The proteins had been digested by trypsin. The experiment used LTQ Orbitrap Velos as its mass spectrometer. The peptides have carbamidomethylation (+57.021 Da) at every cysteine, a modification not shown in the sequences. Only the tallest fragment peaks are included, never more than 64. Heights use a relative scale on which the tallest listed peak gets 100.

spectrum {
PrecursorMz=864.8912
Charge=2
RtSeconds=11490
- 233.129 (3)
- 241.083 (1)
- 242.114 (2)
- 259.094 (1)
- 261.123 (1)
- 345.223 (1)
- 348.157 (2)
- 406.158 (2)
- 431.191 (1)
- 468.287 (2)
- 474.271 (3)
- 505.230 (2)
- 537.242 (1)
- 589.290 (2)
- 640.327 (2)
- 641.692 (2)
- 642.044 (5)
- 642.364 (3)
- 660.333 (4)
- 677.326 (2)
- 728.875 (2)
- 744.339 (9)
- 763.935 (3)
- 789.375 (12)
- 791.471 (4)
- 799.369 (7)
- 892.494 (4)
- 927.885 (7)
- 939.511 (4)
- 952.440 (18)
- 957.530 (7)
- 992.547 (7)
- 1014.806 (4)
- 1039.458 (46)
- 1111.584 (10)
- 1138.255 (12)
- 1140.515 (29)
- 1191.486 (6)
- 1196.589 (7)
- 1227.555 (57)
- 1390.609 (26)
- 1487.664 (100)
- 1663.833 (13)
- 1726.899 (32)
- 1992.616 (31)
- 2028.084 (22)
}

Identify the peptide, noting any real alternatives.
[Acetyl]-AQPYSTSYEADEGLR [firm]

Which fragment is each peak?
int PY-CO = 233.129, b2+ = 242.114, int PY = 261.123, y3+ = 345.223, int PYS = 348.157, y4+ = 474.271, y5+ = 589.290, y6+ = 660.333, y13++ = 744.339, y7+ = 789.375, y14-H2O++ = 799.369, y8+ = 952.440, y9+ = 1039.458, y10+ = 1140.515, y11+ = 1227.555, y12+ = 1390.609, y13+ = 1487.664